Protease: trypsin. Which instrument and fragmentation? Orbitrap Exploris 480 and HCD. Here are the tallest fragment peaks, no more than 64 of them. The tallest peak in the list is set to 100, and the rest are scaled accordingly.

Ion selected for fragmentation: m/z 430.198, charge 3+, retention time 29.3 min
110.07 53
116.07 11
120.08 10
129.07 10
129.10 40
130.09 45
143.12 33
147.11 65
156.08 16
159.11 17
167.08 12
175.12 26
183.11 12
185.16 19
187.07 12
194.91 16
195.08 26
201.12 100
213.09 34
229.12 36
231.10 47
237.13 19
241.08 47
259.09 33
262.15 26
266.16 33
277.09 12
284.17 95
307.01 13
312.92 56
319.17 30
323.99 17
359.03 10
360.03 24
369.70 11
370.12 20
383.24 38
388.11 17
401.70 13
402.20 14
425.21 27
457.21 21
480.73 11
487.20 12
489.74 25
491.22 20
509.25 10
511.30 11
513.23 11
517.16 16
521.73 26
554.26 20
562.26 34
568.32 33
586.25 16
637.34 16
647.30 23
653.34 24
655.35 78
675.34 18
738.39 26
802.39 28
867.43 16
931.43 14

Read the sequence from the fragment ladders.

With a charge of 3+, the precursor at m/z 430.198 amounts to 1287.572 Da as a neutral molecule.

y ladder as read from the C-terminus, with water plus a proton (19.018) as the base:
y1 147.11: +128.09 = K
y2 284.17: +137.06 = H
y3 383.24: +99.07 = V
y4 511.30: +128.06 = Q
y5 568.32: +57.02 = G
y6 655.35: +87.03 = S
y7 802.39: +147.04 = M(+15.99)
y8 931.43: +129.04 = E
Whole peptide (MH+) minus the last y ion: 357.15 = a gap, left open

Here is the b series, read from the N-terminus and starting from a proton (1.007):
b2 229.12: +228.11 = a gap that fits D + L/I, or E + V, or M + P (order open)
b4 487.20: +258.08 = a mass that would fit E + E

Given the precursor mass, the b ion at 229.12 and the y ion at 931.43 break bonds that are 129.04 apart: E

These singly charged ions give only part of the sequence: [228.11 Da]EEM(+15.99)SGQVHK.

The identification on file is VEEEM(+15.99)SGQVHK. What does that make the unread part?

VE weighs 228.111, for the gap of 228.11.
Calculated mass 1287.577 Da; observed 1287.572 Da.

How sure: almost certain, 99%
Labelled peaks: 147.11: y1; 284.17: y2; 383.24: y3; 511.30: y4; 568.32: y5; 655.35: y6; 802.39: y7; 401.70: y7++; 931.43: y8; 229.12: b2; 487.20: b4; 129.10: y1-H2O; 130.09: y1-NH3; 266.16: y2-H2O; 637.34: y6-H2O; 319.17: y6-H2O++; 738.39: y7-CH4SO; 369.70: y7-CH4SO++; 867.43: y8-CH4SO; 457.21: y8-H2O++; 521.73: y9-H2O++; 586.25: y10-H2O++; 201.12: a2; 231.10: int. EE-CO; 237.13: int. VH; 241.08: int. EE-H2O; 259.09: int. EE; 277.09: int. EM(+15.99); 110.07: imm. H